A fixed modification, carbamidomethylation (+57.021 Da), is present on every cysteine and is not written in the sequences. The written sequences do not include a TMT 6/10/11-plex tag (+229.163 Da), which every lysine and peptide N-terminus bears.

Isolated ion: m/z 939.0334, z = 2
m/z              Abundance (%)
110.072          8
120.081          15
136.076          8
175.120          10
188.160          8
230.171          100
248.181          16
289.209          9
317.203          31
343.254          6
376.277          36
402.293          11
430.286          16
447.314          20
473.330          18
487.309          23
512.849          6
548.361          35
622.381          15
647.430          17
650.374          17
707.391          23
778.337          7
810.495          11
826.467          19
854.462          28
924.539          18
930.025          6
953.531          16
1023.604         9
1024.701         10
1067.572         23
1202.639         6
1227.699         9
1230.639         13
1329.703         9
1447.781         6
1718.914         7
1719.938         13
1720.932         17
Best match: SLGYGFVNYVTAK - almost certain
Mods: only the fixed ones
Elemental formula: C83[13C]8H139N17[15N]2O23
Precursor error: +1.2 ppm
Bonds covered: 12 of 12
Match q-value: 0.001
Source protein: ELAV-like protein 1 (ELAVL1, Q15717)
Residues: 60-72
Taxon: Homo sapiens
Specificity: one end was not made by the enzyme
Assignments: 376.277: y1; 447.314: y2; 548.361: y3; 647.430: y4; 810.495: y5; 924.539: y6; 1023.604: y7; 1227.699: y9; 1447.781: y11; 317.203: b1; 430.286: b2; 487.309: b3; 650.374: b4; 707.391: b5; 854.462: b6; 953.531: b7; 1067.572: b8; 1230.639: b9; 1329.703: b10; 289.209: a1; 402.293: a2; 622.381: a4; 826.467: a6; 1202.639: a9; 930.025: precursor-18^2; 120.081: imm(F); 136.076: imm(Y); 230.171: intact tag

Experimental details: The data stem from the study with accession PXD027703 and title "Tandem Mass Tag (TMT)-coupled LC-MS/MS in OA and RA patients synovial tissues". The sample derives from Homo sapiens. Sample conditions: run type: fraction series; material: synovial tissue; mixed groups: rheumatoid arthritis pools and osteoarthritis pools; extract: high pH reversed-phase peptide fraction. The protease used was trypsin. Peptides were fragmented with HCD and the spectra were recorded on Q Exactive.